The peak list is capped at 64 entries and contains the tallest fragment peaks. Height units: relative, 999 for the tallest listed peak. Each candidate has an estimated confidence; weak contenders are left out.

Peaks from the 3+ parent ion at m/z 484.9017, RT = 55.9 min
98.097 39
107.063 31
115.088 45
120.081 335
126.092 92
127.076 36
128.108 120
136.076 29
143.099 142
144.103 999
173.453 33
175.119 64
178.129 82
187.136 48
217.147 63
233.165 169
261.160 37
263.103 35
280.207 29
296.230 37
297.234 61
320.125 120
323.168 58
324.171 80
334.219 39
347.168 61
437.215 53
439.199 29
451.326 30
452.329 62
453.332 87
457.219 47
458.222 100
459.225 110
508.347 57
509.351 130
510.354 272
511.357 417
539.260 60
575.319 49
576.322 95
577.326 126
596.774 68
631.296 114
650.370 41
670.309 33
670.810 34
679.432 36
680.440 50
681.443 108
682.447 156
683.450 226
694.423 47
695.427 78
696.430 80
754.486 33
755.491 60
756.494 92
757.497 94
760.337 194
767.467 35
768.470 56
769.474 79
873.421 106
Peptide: IFDGFLEFHGDR (confidence 0.99)
Mods: none
Formula: C68H93N17O19
Precursor error: -0.1 ppm
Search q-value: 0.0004
Assignments:
  175.119 y(1)
  347.168 y(3)
  631.296 y(5)
  760.337 y(6)
  873.421 y(7)
  437.215 y(7)(2+)
  539.260 y(9)(2+)
  596.774 y(10)(2+)
  670.309 y(11)(2+)
  261.160 b(2)
  233.165 a(2)
  320.125 int FDG
  120.081 F immonium
  670.810 y(11)(2+)+i

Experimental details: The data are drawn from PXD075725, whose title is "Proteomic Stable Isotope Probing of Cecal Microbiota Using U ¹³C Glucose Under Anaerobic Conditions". Proteomic stable isotope probing was used to identify active members of mouse cecal microbiota that assimilate carbon from glucose. Cecal microbiota were incubated anaerobically in deoxygenated M9 medium with 100% U-13C glucose, and proteins were analysed by metaproteomics to measure 13C incorporation. The peptides come from proteins digested with trypsin. Tandem mass spectra were obtained on Orbitrap Fusion Lumos by means of HCD fragmentation.